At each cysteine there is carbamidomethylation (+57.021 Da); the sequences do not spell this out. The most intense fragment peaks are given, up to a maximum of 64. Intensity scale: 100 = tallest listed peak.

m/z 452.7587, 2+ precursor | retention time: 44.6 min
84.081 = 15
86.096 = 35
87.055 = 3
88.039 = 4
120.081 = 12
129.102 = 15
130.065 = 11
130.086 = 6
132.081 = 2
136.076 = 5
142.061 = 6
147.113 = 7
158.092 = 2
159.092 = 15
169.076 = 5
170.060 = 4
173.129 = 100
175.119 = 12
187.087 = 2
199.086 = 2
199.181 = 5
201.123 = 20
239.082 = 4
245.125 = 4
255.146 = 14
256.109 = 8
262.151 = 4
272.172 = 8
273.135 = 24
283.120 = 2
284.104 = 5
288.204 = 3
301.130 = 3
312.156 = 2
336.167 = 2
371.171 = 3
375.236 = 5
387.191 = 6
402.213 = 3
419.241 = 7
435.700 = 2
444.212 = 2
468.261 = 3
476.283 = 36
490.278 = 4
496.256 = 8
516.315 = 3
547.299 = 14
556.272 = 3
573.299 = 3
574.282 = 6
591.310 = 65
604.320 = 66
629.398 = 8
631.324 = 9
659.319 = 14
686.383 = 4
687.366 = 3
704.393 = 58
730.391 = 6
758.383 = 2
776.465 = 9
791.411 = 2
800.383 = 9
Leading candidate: SLLN(deam)TISR (confidence 99%)
Formula: C38H69N11O14 | Calculated monoisotopic mass: 903.5025 Da | Mass error: +0.3 ppm | Intensity explained: 49% | Backbone bonds with an ion: 6 of 7 | From protein: Uncharacterized protein (KIW84_073813, A0A9D4ZW25) | Location: 238-245 | Protein's organism: Pisum sativum | Observed mass: 903.503 Da
Peak labels: 173.129: a2, 591.310: y5, 704.393: y6, 476.283: y4, 86.096: imm(L/I), 201.123: b2, 175.119: y1, 574.282: y5-NH3, 375.236: y3, 686.383: y6-H2O, 245.125: y2-NH3, 262.151: y2, 573.299: y5-H2O, 687.366: y6-NH3, 158.092: y1-NH3

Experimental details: This one is from Lathyrus oleraceus. The peptides come from proteins digested with trypsin. Measurements were performed with Orbitrap Eclipse as the instrument.